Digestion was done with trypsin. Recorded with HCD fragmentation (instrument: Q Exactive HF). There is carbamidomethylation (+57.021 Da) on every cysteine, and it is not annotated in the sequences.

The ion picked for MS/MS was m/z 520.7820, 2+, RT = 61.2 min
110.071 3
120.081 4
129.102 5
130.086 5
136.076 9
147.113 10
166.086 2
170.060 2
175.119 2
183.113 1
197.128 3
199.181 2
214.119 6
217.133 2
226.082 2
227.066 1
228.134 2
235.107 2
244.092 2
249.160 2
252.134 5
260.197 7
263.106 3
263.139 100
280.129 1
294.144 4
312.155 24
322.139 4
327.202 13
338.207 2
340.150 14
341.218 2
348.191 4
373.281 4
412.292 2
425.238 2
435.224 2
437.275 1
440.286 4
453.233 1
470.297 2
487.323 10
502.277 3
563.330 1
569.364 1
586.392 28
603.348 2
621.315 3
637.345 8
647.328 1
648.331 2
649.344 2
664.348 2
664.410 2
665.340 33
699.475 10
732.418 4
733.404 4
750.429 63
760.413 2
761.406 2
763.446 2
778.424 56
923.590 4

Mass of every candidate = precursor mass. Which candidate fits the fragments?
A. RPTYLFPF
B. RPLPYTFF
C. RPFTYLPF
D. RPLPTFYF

Option C. A count of matched b and y ions gives 3 for A, 1 for B, 5 for C and 1 for D.

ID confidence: 95%
Interpreted peaks: F immonium 120.08 | Y immonium 136.08 | y1 166.09 | y2 263.14 | b4 502.28 | a5 637.35 | b5-H2O 647.33 | b5 665.34 | a6 750.43 | b6-H2O 760.41 | b6 778.42